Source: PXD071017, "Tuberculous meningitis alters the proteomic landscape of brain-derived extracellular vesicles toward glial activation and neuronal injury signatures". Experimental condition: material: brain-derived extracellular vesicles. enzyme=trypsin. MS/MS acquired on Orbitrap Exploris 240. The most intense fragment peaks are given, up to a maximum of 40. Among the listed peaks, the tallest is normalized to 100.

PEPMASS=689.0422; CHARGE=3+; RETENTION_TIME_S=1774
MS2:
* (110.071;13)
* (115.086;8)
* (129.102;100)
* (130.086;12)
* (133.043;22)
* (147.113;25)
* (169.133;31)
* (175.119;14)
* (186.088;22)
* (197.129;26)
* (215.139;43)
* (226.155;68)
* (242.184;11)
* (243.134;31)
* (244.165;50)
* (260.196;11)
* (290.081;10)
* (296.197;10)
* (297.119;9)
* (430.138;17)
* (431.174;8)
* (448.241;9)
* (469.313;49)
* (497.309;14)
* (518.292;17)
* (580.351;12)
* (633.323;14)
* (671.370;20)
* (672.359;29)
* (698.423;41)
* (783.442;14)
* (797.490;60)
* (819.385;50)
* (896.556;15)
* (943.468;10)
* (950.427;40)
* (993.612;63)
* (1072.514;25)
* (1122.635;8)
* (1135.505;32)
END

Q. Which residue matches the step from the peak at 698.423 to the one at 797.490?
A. For a gap of 99.067, the match is valine (V), with residue mass 99.068.

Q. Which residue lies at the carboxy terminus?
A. Lysine, written K.

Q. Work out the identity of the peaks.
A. 129.102 = y1-H2O; 130.086 = y1-NH3; 133.043 = imm(C(cam)); 147.113 = y1; 226.155 = y2-H2O; 242.184 = b2; 244.165 = y2; 296.197 = int. PVV; 469.313 = y4; 497.309 = y9++; 580.351 = b5-H2O; 698.423 = y6; 783.442 = b7; 797.490 = y7; 896.556 = y8; 943.468 = b8; 993.612 = y9; 1072.514 = b9

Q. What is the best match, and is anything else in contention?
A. IKELNNAC(+57.02)EPVVTQPKPK - 99%
Another precursor seems to contribute: LEGQMGEDGNSIK, 2+, precursor 689.32. Ions: 243.134 = b2; 260.196 = y2; 518.292 = y5; 633.323 = y6; 819.385 = y8; 950.427 = y9; 1135.505 = y11